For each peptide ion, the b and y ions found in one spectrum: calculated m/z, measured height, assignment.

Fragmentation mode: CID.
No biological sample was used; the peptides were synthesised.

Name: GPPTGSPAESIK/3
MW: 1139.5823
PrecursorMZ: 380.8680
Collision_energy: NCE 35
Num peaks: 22
147.113 301 y1
155.081 23 b2
174.118 7 y3++
238.639 40 y4++
252.134 39 b3
260.197 999 y2
274.158 33 y5++
322.684 119 y6++
347.229 22 y3
353.182 311 b4
366.200 284 y7++
410.203 94 b5
445.235 100 y9++
476.271 679 y4
542.288 37 y11++
547.309 31 y5
594.288 22 b7
644.361 30 y6
665.325 79 b8
794.368 29 b9
881.400 46 b10
889.463 6 y9

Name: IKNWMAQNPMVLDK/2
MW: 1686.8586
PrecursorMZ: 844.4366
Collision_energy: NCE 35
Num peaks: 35
242.186 34 b2
262.140 50 y2
356.229 106 b3
375.224 273 y3
474.292 112 y4
493.747 11 b8++
508.266 10 y9++
542.274 108 b9++
542.309 108 b4
573.786 12 y10++
605.333 35 y5
607.794 17 b10++
657.328 71 b11++
666.826 59 y11++
673.349 221 b5
702.385 604 y6
713.870 45 b12++
723.847 62 y12++
744.386 234 b6
771.384 240 b13++
787.895 421 y13++
816.428 760 y7
872.445 207 b7
944.487 370 y8
986.488 326 b8
1015.524 999 y9
1083.540 19 b9
1146.565 762 y10
1214.581 102 b10
1313.649 435 b11
1332.644 370 y11
1426.733 220 b12
1446.687 663 y12
1541.760 171 b13
1574.782 6 y13

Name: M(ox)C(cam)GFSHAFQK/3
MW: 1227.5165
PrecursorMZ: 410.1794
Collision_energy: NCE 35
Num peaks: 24
138.089 2 y2++
147.113 32 y1
247.142 13 y4++
275.171 15 y2
308.073 127 b2
315.672 107 y5++
359.188 271 y6++
365.095 139 b3
368.631 219 b6++
404.149 452 b7++
422.240 67 y3
432.722 319 y7++
461.233 999 y8++
477.683 43 b8++
493.277 228 y4
512.163 9 b4
541.248 202 y9++
541.713 243 b9++
599.195 19 b5
630.336 17 y5
717.368 19 y6
736.254 2 b6
807.291 5 b7
954.360 8 b8

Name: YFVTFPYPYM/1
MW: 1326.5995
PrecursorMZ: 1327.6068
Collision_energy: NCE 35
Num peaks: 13
410.174 277 y3
410.207 277 b3
511.255 23 b4
573.238 72 y4
658.324 41 b5
670.291 999 y5
755.376 5 b6
817.359 106 y6
918.407 150 y7
918.440 150 b7
1015.492 5 b8
1017.475 19 y8
1178.556 10 b9

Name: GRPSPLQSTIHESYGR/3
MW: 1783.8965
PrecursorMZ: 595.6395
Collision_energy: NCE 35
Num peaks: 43
175.119 38 y1
198.106 19 y3++
214.130 71 b2
232.140 22 y2
248.137 94 b5++
304.679 79 b6++
306.143 11 y5++
311.183 33 b3
368.709 237 b7++
374.672 532 y6++
395.204 72 y3
398.215 80 b4
412.225 80 b8++
431.214 147 y7++
462.749 86 b9++
481.738 157 y8++
482.236 432 y4
495.267 72 b5
519.291 77 b10++
525.254 250 y9++
608.352 195 b6
611.278 565 y5
645.826 48 y11++
652.341 330 b12++
694.352 212 y12++
695.857 80 b13++
736.410 235 b7
737.868 168 y13++
748.337 999 y6
777.389 109 b14++
786.394 526 y14++
805.900 133 b15++
823.442 67 b8
861.421 190 y7
864.445 22 y15++
924.490 183 b9
962.469 90 y8
1037.574 284 b10
1049.501 158 y9
1177.560 33 y10
1290.644 2 y11
1387.696 1 y12
1390.707 2 b13

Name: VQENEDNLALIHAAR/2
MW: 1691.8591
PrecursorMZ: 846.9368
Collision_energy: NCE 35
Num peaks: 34
246.156 19 y2
317.193 131 y3
357.177 46 b3
376.232 7 y7++
454.252 999 y4
471.220 31 b4
489.796 16 y9++
547.309 21 y10++
567.336 677 y5
600.262 73 b5
611.831 21 y11++
668.852 132 y12++
680.420 597 y6
688.844 16 b12++
715.289 192 b6
724.362 220 b13++
733.373 447 y13++
751.457 605 y7
797.403 112 y14++
829.332 468 b7
864.541 216 y8
942.416 130 b8
978.584 594 y9
1013.453 142 b9
1093.611 362 y10
1126.537 192 b10
1222.654 406 y11
1239.622 285 b11
1336.697 187 y12
1376.680 263 b12
1447.718 144 b13
1465.739 292 y13
1518.755 107 b14
1593.798 3 y14

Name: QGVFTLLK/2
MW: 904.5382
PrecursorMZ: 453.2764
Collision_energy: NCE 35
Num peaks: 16
147.113 281 y1
186.087 35 b2
260.197 307 y2
285.156 155 b3
311.202 50 y5++
360.736 88 y6++
373.281 478 y3
389.247 11 y7++
432.224 22 b4
474.329 999 y4
533.272 9 b5
621.397 767 y5
646.356 13 b6
720.465 151 y6
759.440 36 b7
777.487 59 y7

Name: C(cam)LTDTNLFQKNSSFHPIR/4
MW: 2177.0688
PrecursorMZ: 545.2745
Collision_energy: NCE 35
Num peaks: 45
175.119 53 y1
193.132 19 y3++
223.799 10 y5+++
261.661 103 y4++
274.122 306 b2
288.203 46 y2
335.195 64 y5++
362.533 55 y9+++
375.170 240 b3
378.711 40 y6++
385.256 597 y3
405.219 44 y10+++
454.242 155 y11+++
479.249 215 y8++
490.197 82 b4
491.937 204 y12+++
522.315 201 y4
529.951 202 y13+++
543.296 3 y9++
563.634 999 y14+++
591.244 66 b5
601.976 827 y15+++
607.325 262 y10++
611.300 43 b10++
630.965 319 b16+++
668.322 55 b11++
668.660 55 b17+++
669.383 91 y5
673.353 275 y17+++
680.860 237 y11++
705.287 81 b6
737.402 150 y12++
755.354 15 b13++
756.415 67 y6
794.423 54 y13++
818.371 71 b7
843.447 29 y7
844.947 74 y14++
897.417 4 b15++
902.460 29 y15++
952.984 4 y16++
957.490 27 y8
965.440 6 b8
1085.585 3 y9
1093.498 6 b9

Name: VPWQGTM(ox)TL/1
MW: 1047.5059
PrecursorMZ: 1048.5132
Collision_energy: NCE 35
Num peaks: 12
380.185 37 y3
383.208 42 b3
481.233 31 y4
511.266 674 b4
538.254 88 y5
568.288 191 b5
666.313 482 y6
669.336 276 b6
816.371 500 b7
852.392 999 y7
917.419 880 b8
949.445 998 y8

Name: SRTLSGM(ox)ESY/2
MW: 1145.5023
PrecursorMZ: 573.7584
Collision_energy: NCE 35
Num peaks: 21
182.081 216 y1
244.140 88 b2
269.113 263 y2
273.156 1 b5++
345.188 37 b3
375.184 33 b7++
398.156 83 y3
439.705 104 b8++
458.272 462 b4
483.221 999 b9++
530.242 4 y9++
545.191 409 y4
545.304 409 b5
602.213 224 y5
602.326 224 b6
689.245 274 y6
749.361 365 b7
802.329 29 y7
878.404 561 b8
903.376 140 y8
965.436 635 b9

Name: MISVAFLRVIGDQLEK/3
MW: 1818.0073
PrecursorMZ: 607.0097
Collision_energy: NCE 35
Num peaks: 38
195.123 1 y3++
245.132 45 b2
259.153 1 y4++
276.155 1 y2
332.164 7 b3
345.177 1 y6++
389.239 3 y3
401.719 3 y7++
431.232 4 b4
451.253 3 y8++
459.765 19 b8++
502.269 5 b5
509.299 13 b9++
517.298 11 y4
529.304 10 y9++
565.841 9 b10++
585.846 15 y10++
594.352 3 b11++
632.325 4 y5
649.338 1 b6
651.866 1 b12++
659.380 63 y11++
689.346 34 y6
694.898 80 y12++
744.433 58 y13++
762.422 1 b7
772.437 2 b14++
787.949 999 y14++
802.430 16 y7
836.958 4 b15++
844.491 95 y15++
901.499 13 y8
918.523 2 b8
1017.591 11 b9
1057.600 1 y9
1130.675 1 b10
1187.697 1 b11
1430.782 1 b13